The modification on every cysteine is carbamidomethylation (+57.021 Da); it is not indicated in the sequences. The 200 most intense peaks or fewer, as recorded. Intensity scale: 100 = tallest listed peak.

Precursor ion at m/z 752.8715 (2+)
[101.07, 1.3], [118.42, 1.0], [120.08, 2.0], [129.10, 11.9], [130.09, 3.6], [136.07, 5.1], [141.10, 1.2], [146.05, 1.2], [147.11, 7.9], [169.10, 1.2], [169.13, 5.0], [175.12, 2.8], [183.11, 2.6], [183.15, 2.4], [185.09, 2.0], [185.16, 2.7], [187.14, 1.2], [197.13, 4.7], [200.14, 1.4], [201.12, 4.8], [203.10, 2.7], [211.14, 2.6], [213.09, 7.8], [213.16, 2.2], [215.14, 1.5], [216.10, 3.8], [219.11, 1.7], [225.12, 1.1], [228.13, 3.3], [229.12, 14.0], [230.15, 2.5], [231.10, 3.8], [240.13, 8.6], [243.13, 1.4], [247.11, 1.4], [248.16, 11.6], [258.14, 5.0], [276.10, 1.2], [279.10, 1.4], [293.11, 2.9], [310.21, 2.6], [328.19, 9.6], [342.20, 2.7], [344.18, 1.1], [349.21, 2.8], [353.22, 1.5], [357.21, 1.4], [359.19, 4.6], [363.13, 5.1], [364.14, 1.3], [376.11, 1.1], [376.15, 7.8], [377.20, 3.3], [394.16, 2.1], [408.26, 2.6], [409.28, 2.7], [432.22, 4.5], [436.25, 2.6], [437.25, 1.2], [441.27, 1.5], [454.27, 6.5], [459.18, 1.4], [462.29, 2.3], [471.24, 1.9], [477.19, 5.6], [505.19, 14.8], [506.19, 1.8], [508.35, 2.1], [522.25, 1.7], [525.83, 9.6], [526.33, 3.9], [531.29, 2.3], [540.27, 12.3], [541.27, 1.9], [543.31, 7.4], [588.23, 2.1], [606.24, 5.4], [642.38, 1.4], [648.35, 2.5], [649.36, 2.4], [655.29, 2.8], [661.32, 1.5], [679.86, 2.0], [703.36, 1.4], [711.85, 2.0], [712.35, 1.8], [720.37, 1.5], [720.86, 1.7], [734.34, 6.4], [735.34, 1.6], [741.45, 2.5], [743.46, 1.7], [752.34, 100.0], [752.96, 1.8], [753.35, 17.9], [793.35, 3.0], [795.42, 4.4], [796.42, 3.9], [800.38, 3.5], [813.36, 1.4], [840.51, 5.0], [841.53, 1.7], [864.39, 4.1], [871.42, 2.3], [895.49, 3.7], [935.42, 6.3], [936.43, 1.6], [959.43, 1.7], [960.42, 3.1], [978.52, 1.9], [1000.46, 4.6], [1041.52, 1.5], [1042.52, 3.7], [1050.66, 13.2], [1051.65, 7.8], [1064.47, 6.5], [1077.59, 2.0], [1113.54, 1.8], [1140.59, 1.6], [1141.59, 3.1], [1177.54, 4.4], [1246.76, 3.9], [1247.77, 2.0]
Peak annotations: 175.12: y1; 432.22: y4; 531.29: y5; 793.35: y7; 864.39: y8; 935.42: y9; 1064.47: y10; 1177.54: y11; 229.12: b2; 328.19: b3; 441.27: b4; 800.38: y8-CH4SO; 871.42: y9-CH4SO; 201.12: a2; 720.86: precursor-CH4SO²⁺; 936.43: y9 M+1
Interpretation: VEVLEAAM(+15.99)DVGAER (0.99)
PTMs: oxidation on M8 | Monoisotopic mass: 1503.7239 Da | Bond coverage: 9 of 13 | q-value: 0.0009 | Protein: Nucleoid-associated protein (AXG93_2752s1560, A0A176VUT9) | Precursor neutral mass: 1503.728 Da | Order not shown by the fragments: V1-E2, M8-D9, G11-E13
Likely interfering peptide: TNM(+15.99)VM(+15.99)VFGEITTK (2+), giving 147.11: y1; 216.10: b2; 248.16: y2; 349.21: y3; 363.13: b3; 462.29: y4; 648.35: y6; 795.42: y7; 1140.59: y10

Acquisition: Source organism: Marchantia polymorpha. Sample conditions: run type: fraction series; material: thallus with rhizoids; pooled conditions: Tak-1, Tak-2, Mpfer-1, Mpmri-1; extract: strong cation exchange fractionation; fraction: SCX fraction 5. enzyme=trypsin. Data were collected with HCD fragmentation on Q Exactive Plus.